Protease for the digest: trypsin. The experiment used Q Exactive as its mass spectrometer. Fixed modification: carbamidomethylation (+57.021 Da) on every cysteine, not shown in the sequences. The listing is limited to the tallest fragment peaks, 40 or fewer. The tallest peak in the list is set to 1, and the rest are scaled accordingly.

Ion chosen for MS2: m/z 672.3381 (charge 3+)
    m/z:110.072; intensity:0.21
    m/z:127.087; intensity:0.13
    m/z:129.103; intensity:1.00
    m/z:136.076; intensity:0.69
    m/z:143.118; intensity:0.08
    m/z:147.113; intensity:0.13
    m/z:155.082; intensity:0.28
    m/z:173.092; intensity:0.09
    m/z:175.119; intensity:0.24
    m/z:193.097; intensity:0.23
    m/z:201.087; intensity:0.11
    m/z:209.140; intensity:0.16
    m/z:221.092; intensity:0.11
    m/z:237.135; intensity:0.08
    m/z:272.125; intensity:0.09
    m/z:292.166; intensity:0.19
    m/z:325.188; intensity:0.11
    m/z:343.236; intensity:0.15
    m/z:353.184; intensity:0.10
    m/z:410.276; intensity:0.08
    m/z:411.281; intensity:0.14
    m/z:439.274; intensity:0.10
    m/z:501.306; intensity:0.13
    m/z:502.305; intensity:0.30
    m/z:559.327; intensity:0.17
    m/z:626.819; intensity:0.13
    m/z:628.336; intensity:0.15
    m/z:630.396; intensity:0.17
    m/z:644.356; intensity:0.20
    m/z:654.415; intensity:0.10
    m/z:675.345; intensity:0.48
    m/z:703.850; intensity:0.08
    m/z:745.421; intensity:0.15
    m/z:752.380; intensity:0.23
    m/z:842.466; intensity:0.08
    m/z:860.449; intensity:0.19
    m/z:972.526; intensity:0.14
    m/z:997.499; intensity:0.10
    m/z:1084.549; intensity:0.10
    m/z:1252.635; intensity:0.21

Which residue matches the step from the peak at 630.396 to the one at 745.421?
Gap: 115.025 | Match: aspartate (D) | Residue mass: 115.027

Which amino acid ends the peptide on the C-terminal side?
Arginine, i.e. R.

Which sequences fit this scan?
- GYYKPGPPASHDDQTLLR | 99%

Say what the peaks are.
immonium H 110.07 | PG-CO internal 127.09 | immonium Y 136.08 | PG internal 155.08 | y1+ 175.12 | a2+ 193.10 | b2+ 221.09 | YK internal 292.17 | PPAS internal 353.18 | y11++ 626.82 | y5+ 630.40 | y12++ 675.35 | y13++ 703.85 | y6+ 745.42 | y14++ 752.38 | y7+ 860.45 | y8+ 997.50 | y9+ 1084.55 | y11+ 1252.64

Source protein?
Phosphatidylinositol transporter (NCU07320, Q7SA42), residues 46 to 63.